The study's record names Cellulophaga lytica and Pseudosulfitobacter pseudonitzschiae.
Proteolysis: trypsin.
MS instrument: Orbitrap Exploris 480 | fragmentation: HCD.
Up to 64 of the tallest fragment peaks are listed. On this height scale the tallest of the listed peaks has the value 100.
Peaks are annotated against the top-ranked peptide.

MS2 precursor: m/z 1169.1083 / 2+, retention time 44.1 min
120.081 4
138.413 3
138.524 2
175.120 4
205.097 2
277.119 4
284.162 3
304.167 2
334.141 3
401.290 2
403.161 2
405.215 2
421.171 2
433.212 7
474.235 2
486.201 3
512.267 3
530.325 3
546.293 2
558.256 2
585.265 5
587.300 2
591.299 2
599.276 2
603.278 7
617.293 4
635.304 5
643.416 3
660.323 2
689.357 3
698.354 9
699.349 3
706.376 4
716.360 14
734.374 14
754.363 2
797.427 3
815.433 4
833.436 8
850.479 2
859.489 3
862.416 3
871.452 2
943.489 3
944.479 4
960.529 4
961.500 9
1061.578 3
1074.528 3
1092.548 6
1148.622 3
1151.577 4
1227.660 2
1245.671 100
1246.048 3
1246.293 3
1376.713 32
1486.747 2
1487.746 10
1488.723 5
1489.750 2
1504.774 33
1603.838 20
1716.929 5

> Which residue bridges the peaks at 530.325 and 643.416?
The observed gap, 113.091, agrees with the residue mass of leucine or isoleucine (L/I), 113.084.

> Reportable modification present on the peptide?
No, there is none to report.

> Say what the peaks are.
{"imm(F)": 120.08, "y1": 175.12, "GF internal": 205.10, "FE internal": 277.12, "b3": 304.17, "GFE internal": 334.14, "y3": 401.29, "a4": 405.22, "GFES internal": 421.17, "b4": 433.21, "y4": 530.33, "b6-18": 603.28, "y5": 643.42, "a7": 706.38, "b7-18": 716.36, "b7": 734.37, "b8-18": 815.43, "b8": 833.44, "y7": 859.49, "b9-18": 943.49, "b9-17": 944.48, "y8": 960.53, "b9": 961.50, "y9": 1061.58, "b10-18": 1074.53, "b10": 1092.55, "y10": 1148.62, "y11-18": 1227.66, "y11": 1245.67, "y12": 1376.71, "y13-18": 1486.75, "y13-17": 1487.75, "y13": 1504.77, "y14": 1603.84, "y15": 1716.93}

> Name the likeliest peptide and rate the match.
VGFESTLVQMPSTTSEIELLR
Assignment confidence: very strong

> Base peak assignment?
mz=1245.671; ion=y11; description=the last 11 residues (PSTTSEIELLR), charge 1+